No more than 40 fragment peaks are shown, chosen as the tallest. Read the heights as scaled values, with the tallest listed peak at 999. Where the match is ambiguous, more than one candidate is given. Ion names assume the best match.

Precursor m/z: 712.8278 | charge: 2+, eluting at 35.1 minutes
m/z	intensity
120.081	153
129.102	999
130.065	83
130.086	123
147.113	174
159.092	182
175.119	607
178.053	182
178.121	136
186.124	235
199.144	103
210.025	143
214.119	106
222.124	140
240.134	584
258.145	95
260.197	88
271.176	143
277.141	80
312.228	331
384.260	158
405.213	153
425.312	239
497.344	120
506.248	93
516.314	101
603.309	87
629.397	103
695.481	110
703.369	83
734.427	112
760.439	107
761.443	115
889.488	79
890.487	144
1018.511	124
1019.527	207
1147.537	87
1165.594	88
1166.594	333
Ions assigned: {"120.081": "immonium F", "175.119": "y1", "186.124": "a2", "214.119": "b2", "603.309": "y5", "1147.537": "y10-CH4SO"}
Plausible peptides:
1) NVEAM[Oxidation]NFADIER (prob. 90%)
Calculated monoisotopic mass: 1423.6402 Da
Mass error: +0.6 ppm
Intensity explained: 17%
Further peaks fit a co-eluting peptide: EKFEEMIQQIK, 2+, precursor 711.87. Ions: y1 147.113, b2 258.145, y2 260.197, b3 405.213, y4 516.314, y5 629.397, y6 760.439, y9 1165.594

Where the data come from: The sample was prepared from Homo sapiens. Conditions of this sample: material: oocyte (single cell); time: metaphase II; treatment: in vitro maturation. The proteins had been digested by trypsin. Recorded with HCD fragmentation (instrument: Q Exactive HF).